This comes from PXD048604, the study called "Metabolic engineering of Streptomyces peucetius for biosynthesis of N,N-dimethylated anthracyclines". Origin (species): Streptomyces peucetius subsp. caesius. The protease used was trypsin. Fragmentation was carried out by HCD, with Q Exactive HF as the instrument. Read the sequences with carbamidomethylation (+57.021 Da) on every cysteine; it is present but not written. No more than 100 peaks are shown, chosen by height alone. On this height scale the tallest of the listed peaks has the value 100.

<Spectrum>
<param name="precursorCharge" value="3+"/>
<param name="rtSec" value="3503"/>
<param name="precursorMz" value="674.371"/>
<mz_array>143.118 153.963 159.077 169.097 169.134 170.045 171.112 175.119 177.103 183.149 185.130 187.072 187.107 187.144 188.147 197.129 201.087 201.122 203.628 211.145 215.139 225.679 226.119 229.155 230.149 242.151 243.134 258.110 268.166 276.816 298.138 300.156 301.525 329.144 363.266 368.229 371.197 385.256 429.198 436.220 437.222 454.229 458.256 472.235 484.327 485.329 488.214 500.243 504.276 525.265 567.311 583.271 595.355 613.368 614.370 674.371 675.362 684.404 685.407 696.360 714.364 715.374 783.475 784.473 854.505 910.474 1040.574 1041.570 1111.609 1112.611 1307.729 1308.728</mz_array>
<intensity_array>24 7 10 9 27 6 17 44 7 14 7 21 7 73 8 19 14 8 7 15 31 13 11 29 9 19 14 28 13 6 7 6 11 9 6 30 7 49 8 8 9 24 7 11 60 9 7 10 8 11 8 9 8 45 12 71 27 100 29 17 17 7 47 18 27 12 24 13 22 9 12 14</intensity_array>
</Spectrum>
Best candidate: TIAGELEPVAGEAVAEVPLR [0.99]
Theoretical neutral mass: 2020.0841 Da | Cleavages seen: 12 of 19 | Protein: ATP-binding cassette domain-containing protein (OGH68_32475, A0ABY6IFB1) | Taxon: Streptomyces peucetius | Measured neutral mass: 2020.091 Da | Order not shown by the fragments: T1-I2, A3-E5, L6-E7, P8-V9, G11-E12, P18-L19
Identified fragments:
y1	175.119
y3	385.256
y4	484.327
y5	613.368
y6	684.404
y7	783.475
y8	854.505
y10	1040.574
y11	1111.609
y13	1307.729
b2	215.139
b5	472.235
b7	714.364
b9	910.474
y3-NH3	368.229
y5-H2O	595.355
b2-H2O	197.129
b3-H2O	268.166
b5-H2O	454.229
b6-H2O	567.311
b7-H2O	696.360
a2	187.144
parent+++	674.371
internal-VA-CO	143.118
internal-GE-CO	159.077
internal-VA	171.112
internal-PL-CO	183.149
internal-IA	185.130
internal-GE	187.072
internal-EA	201.087
internal-PL	211.145
internal-IAG	242.151
internal-EL	243.134
internal-AGE	258.110
internal-GEL	300.156
internal-AGEA	329.144
internal-GELE	429.198
internal-PVAGEA	525.265
a2 13C	188.147
y4 13C	485.329
y5 13C	614.370
y6 13C	685.407
y7 13C	784.473
y10 13C	1041.570
y11 13C	1112.611
y13 13C	1308.728